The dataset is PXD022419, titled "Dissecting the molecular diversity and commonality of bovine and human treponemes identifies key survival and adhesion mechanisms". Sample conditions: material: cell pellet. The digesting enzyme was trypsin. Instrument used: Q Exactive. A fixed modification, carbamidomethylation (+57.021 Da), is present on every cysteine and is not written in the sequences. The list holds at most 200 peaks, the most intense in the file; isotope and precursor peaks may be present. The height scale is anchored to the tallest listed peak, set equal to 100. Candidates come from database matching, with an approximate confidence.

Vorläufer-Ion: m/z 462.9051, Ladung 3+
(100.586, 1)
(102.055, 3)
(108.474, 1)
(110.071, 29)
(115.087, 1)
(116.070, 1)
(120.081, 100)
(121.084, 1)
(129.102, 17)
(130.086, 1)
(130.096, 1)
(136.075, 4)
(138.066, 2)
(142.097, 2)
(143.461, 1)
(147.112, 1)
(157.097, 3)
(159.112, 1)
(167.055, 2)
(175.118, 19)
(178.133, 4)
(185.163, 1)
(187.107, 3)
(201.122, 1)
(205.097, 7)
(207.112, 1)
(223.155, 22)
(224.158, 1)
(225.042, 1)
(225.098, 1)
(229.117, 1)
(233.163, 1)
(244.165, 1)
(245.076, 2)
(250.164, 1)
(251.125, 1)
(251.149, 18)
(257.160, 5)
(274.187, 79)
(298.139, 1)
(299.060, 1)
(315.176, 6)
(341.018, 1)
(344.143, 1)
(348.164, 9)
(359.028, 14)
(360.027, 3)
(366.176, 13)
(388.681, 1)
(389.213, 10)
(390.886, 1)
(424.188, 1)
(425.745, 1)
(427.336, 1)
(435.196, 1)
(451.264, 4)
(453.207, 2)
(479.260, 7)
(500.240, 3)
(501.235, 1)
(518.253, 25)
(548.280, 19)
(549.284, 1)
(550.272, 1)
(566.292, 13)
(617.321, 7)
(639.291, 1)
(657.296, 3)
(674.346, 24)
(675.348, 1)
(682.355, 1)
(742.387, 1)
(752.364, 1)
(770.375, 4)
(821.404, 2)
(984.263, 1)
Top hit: HIDLSFGVEDVR [high]
Mods: none | Share of listed intensity explained: 87% | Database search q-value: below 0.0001 | Source protein: TAXI family TRAP transporter solute receptor (HMPREF9195_02351, A0AA87TDX4) | Position in protein: 302-313 | Precursor neutral mass: 1385.693 Da | Order not shown by the fragments: H1-I2
Annotated peaks: 175.118 -> y1 | 274.187 -> y2 | 389.213 -> y3 | 518.253 -> y4 | 617.321 -> y5 | 674.346 -> y6 | 821.404 -> y7 | 251.149 -> b2 | 366.176 -> b3 | 479.260 -> b4 | 566.292 -> b5 | 770.375 -> b7 | 257.160 -> y2-17 | 500.240 -> y4-18 | 501.235 -> y4-17 | 348.164 -> b3-18 | 548.280 -> b5-18 | 752.364 -> b7-18 | 223.155 -> a2 | 451.264 -> a4 | 742.387 -> a7 | 129.102 -> GV-28 internal | 157.097 -> GV internal | 201.122 -> LS internal | 205.097 -> FG internal | 229.117 -> ID internal | 245.076 -> ED internal | 344.143 -> VED internal | 102.055 -> imm(E) | 110.071 -> imm(H) | 120.081 -> imm(F) | 121.084 -> imm(F) 13C | 224.158 -> a2 13C | 549.284 -> b5-18 13C | 675.348 -> y6 13C